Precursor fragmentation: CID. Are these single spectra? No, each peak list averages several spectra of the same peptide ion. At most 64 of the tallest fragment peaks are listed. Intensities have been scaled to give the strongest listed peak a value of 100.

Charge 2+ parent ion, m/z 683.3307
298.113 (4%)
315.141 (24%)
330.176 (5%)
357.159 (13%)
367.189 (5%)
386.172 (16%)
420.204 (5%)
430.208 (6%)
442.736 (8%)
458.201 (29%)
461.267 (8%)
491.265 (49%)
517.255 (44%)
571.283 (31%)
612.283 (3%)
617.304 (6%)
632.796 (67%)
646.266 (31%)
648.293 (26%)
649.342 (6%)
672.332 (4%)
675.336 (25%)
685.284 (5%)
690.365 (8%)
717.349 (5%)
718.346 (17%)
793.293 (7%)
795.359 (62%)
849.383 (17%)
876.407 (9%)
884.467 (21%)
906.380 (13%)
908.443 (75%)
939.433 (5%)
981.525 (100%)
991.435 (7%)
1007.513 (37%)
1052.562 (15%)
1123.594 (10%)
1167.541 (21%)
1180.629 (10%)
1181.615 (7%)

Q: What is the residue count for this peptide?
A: Number of residues: 12.

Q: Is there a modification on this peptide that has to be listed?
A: Yes, the peptide bears carbamidomethylation on C3.

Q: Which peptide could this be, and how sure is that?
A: TPC[+57.0215]VIFMPEGSK
Probability correct: 99%
Next best: none

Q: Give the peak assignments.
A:
y4: 420.204
y5: 517.255
y6: 648.293
y7: 795.359
y8: 908.443
y9: 1007.513
y10: 1167.541
y11^2: 632.796
b4: 458.201
b5: 571.283
b6: 718.346
b7: 849.383
a4: 430.208
a6: 690.365
PC[+57.0215]V internal: 357.159
VIFM internal: 491.265
PC[+57.0215]VIF internal: 617.304

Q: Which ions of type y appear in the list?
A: y4, y5, y6, y7, y8, y9, y10 and y11.

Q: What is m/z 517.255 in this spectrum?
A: You are looking at y5 at m/z 517.255, which corresponds to the last 5 residues (PEGSK), charge 1+.